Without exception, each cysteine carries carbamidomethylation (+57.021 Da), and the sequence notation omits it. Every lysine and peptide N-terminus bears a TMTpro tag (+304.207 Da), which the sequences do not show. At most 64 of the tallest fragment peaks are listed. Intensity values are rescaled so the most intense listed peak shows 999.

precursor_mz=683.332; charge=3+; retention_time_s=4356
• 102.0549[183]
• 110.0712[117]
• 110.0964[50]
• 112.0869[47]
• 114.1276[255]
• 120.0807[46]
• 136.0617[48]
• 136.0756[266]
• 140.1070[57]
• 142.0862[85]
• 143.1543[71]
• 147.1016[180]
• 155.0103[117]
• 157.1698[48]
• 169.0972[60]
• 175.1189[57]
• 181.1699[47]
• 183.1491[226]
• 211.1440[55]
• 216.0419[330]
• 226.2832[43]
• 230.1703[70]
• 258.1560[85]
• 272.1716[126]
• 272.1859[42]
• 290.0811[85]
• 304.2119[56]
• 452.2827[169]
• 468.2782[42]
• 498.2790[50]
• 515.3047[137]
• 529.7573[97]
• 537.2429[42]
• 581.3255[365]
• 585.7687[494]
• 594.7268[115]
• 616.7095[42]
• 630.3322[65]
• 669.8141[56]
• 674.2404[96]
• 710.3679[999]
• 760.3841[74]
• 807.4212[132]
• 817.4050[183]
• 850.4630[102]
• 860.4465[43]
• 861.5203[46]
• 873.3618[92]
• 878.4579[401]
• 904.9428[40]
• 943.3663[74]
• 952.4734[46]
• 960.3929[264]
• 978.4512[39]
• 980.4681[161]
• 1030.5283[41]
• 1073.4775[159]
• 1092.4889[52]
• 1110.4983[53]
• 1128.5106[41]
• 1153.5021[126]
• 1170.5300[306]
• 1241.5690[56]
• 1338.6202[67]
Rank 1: FEEPAPLSY[Phospho]DSRPR - confident, 99%
Formula: C82[13C]7H136N21[15N]2O30P; Calculated mass: 2046.9737 Da; Matched intensity: 69%; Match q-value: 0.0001; From protein: Tight junction protein 1 (TJP1, Q07157); Position in protein: 1132-1145
Peak identities:
- 102.0549: imm. E
- 112.0869: imm. R-NH3
- 120.0807: imm. F
- 136.0756: imm. Y
- 169.0972: int(PA)
- 175.1189: y1
- 183.1491: int(PL-CO)
- 211.1440: int(PL)
- 216.0419: imm. Y(ph)
- 258.1560: y4++
- 272.1716: y2
- 452.2827: b1
- 498.2790: y4-NH3
- 515.3047: y4
- 537.2429: y8++
- 581.3255: b2
- 585.7687: y9++
- 630.3322: y5
- 669.8141: y11++
- 710.3679: b3
- 807.4212: b4
- 850.4630: a5
- 860.4465: b5-H2O
- 873.3618: y6
- 878.4579: b5
- 943.3663: y7-NH3
- 960.3929: y7
- 1073.4775: y8
- 1153.5021: y9-NH3
- 1170.5300: y9
- 1241.5690: y10
- 1338.6202: y11

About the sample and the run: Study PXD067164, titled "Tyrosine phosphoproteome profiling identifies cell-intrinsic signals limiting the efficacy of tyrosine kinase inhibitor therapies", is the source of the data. Taxonomy: Homo sapiens. Peptides were produced with trypsin as the protease. Measured on Orbitrap Exploris 480 (HCD).